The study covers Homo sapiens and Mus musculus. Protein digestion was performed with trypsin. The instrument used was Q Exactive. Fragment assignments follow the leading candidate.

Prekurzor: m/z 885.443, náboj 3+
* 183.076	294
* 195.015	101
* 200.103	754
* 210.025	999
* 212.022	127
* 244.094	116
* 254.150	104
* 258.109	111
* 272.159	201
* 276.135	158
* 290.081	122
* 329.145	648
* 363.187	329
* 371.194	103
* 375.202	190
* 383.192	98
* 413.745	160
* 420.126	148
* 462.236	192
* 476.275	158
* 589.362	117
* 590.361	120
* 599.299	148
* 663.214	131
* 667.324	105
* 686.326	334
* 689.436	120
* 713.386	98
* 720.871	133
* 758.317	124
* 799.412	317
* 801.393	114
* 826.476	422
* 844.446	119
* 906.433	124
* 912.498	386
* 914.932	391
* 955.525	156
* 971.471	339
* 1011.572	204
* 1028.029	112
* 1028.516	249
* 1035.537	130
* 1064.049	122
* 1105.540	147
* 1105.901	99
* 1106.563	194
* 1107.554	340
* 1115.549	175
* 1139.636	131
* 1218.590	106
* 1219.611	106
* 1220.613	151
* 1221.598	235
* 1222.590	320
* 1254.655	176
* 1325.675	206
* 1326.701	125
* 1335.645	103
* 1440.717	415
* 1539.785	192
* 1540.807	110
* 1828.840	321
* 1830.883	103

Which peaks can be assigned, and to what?
375.202 y3 | 462.236 y4 | 599.299 y5 | 686.326 y6 | 799.412 y7 | 912.498 y8 | 1011.572 y9 | 1139.636 y10 | 1254.655 y11 | 1325.675 y12 | 1440.717 y13 | 720.871 y13²⁺ | 1539.785 y14 | 1828.840 y17 | 914.932 y17²⁺ | 971.471 y18²⁺ | 1028.029 y19²⁺ | 200.103 b2 | 329.145 b3 | 713.386 b7 | 826.476 b8 | 1115.549 b11 | 906.433 y17-NH3²⁺ | 1219.611 y23-NH3²⁺ | 183.076 b2-NH3 | 244.094 internal DQ | 254.150 internal LSA-H2O | 258.109 internal QE | 272.159 internal LSA | 290.081 internal GCE | 371.194 internal QEL

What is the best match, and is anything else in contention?
AQELSALLGCEVDADQVILSHSPMK
How sure: firm, 99%

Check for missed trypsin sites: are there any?
There are none.